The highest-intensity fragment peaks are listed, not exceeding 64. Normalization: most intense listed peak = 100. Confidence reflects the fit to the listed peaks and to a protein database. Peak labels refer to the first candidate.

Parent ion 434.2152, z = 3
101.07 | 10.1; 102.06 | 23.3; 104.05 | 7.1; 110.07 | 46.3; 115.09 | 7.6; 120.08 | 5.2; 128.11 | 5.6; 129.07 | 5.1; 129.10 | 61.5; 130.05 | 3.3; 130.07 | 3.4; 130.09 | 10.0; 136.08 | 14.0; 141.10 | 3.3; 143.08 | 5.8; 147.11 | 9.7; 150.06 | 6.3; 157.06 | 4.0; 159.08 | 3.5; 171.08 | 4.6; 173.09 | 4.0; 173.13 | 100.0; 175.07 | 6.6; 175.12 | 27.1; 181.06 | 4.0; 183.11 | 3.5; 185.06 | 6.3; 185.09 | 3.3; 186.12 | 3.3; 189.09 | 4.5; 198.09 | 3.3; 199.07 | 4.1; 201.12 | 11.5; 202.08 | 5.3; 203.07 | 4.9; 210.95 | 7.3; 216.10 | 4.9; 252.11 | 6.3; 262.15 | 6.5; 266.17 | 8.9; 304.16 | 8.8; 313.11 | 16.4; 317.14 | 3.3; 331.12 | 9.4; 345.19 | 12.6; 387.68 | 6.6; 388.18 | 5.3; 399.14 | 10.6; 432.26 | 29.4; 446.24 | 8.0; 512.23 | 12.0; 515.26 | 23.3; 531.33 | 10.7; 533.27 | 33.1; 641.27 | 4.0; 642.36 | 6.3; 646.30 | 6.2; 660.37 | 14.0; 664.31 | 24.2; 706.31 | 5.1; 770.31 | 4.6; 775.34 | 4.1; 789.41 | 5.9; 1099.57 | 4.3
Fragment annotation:
mz,ion
102.06,Imm-E
104.05,Imm-M
110.07,Imm-H
175.12,y1
252.11,b2
266.17,y4(2+)
304.16,y2
399.14,b3
432.26,y3
512.23,b4
531.33,y4
641.27,b5
642.36,y5-18
660.37,y5
706.31,b6-64
770.31,b6
789.41,y6
1099.57,y9-64
Peptide call: HNM[Oxidation]LEEVKER
How sure: near certain
Modified residues: oxidation on M3
Calculated monoisotopic mass: 1299.6241 Da
Intensity explained: 32%
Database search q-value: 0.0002
Observed mass: 1299.624 Da
Stretches of unproven order: H1-N2

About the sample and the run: Source organism: Trypanosoma brucei. Digestion of the proteins employed trypsin. The peptides were measured on Q Exactive. Fragments with a clear isotope pattern were recalculated as singly charged ions.